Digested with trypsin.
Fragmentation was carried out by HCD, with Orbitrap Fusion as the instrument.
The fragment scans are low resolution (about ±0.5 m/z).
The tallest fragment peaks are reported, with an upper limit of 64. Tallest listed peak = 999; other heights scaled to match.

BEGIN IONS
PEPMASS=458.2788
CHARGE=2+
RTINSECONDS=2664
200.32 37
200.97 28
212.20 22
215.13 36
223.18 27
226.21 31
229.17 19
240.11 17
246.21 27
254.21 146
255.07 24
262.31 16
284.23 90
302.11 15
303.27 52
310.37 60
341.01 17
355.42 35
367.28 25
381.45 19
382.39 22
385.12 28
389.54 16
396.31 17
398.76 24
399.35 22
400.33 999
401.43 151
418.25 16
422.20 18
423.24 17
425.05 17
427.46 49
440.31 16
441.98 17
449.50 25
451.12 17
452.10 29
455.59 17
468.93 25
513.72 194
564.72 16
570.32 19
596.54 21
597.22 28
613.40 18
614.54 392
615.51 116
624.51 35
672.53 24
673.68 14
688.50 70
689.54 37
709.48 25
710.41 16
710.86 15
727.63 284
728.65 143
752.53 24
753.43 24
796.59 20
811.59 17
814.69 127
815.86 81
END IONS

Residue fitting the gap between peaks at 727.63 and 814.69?
The two peaks differ by 87.06; this matches serine (S), residue mass 87.03.

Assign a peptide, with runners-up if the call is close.
TSLTIPGVK
Certainty: near certain

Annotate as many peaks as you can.
246.21 y_2, 284.23 b_3-H2O, 303.27 y_3, 382.39 y_4-H2O, 400.33 y_4, 401.43 y_4 13C, 513.72 y_5, 614.54 y_6, 615.51 y_6 13C, 727.63 y_7, 728.65 y_7 13C, 796.59 y_8-H2O, 814.69 y_8, 815.86 y_8 13C

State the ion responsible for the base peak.
What appears at m/z 400.33 is y_4, namely the last 4 residues (PGVK), charge 1+.

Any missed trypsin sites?
No site was missed.

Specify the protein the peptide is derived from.
ATP-dependent RNA helicase DEAH11, chloroplastic (At4g01020, P0CE10), residues 582 to 590; number of other genes with the same peptide: 7.